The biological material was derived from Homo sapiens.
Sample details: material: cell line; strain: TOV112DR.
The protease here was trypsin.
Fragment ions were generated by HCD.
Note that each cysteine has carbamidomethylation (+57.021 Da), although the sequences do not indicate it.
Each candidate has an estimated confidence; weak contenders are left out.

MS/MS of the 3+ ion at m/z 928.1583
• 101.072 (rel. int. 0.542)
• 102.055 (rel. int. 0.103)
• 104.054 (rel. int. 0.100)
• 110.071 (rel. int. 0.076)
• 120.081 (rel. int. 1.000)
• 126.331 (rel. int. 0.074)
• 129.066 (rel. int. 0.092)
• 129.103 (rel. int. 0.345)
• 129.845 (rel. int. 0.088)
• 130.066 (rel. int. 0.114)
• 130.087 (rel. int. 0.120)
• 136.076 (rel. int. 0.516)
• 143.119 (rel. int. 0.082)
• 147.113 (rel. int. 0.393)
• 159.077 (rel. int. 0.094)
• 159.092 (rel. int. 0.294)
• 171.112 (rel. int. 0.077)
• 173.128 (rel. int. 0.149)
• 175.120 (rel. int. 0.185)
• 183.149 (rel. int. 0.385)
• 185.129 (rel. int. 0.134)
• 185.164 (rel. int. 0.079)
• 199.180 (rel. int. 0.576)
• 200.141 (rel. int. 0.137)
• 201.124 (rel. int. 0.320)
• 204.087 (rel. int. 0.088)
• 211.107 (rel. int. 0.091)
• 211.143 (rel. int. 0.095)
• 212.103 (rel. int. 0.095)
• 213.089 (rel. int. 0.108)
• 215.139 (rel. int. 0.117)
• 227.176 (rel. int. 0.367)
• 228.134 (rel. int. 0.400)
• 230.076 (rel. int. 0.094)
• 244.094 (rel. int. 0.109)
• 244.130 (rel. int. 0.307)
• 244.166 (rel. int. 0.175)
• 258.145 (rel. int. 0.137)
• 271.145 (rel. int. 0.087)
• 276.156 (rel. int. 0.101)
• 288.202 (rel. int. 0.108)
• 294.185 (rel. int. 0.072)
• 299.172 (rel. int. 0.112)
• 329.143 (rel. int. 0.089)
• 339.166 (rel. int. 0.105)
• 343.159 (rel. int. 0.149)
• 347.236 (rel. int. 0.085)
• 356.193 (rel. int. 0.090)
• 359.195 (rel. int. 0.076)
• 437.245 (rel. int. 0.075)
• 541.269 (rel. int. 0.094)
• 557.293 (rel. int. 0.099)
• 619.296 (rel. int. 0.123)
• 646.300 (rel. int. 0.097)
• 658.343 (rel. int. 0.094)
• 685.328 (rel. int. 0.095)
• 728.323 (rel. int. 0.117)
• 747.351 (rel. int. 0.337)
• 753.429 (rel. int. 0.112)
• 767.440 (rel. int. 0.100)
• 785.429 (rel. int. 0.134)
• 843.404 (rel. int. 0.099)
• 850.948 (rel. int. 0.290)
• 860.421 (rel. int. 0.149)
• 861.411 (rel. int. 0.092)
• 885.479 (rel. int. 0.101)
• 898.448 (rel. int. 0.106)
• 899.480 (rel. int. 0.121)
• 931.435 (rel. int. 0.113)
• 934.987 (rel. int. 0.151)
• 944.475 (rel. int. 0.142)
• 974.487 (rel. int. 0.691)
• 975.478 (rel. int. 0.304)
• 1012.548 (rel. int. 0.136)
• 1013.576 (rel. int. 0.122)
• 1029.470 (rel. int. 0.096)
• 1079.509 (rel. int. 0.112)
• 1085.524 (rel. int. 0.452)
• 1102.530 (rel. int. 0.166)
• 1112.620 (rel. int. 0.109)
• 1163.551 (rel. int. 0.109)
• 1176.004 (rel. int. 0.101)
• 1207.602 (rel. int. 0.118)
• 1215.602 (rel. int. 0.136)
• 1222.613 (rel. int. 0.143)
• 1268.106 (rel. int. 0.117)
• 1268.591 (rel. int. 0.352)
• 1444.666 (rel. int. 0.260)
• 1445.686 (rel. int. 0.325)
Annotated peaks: 147.11: y1 +K | 276.16: y2 +E | 619.30: y5 +DDL | 747.35: y6 +Q | 860.42: y7 +L | 974.49: y8 +N | 1102.53: y9 +Q | 1215.60: y10 +L | 1444.67: y12 +DN | 227.18: b2 +LL | 785.43: b8 | 1012.55: b10 +VQ | 129.10: y1-H2O | 130.09: y1-NH3 | 258.15: y2-H2O | 130.07: y2-NH3^2 | 843.40: y7-NH3 | 1085.52: y9-NH3 | 767.44: b8-H2O | 199.18: a2 | 299.17: int AVQ | 329.14: int VDN | 343.16: int QVD | 356.19: int QVQ | 101.07: imm(Q) | 102.06: imm(E)
Match: LLTGSLEAVQVQVDNLQNLQDDLEK
Confidence: almost certain, 99%
Runners-up: -
Mods: none; Molecular formula: C119H200N32O44; Intensity explained: 38%; Bond coverage: 12 of 24; Protein match: Nesprin-1 (SYNE1, Q8NF91); Protein positions: 7158-7182; Precursor neutral mass: 2781.453 Da; Residues the ladder does not order: T3-A8, V9-Q10, V11-V13, D14-N15, D21-L23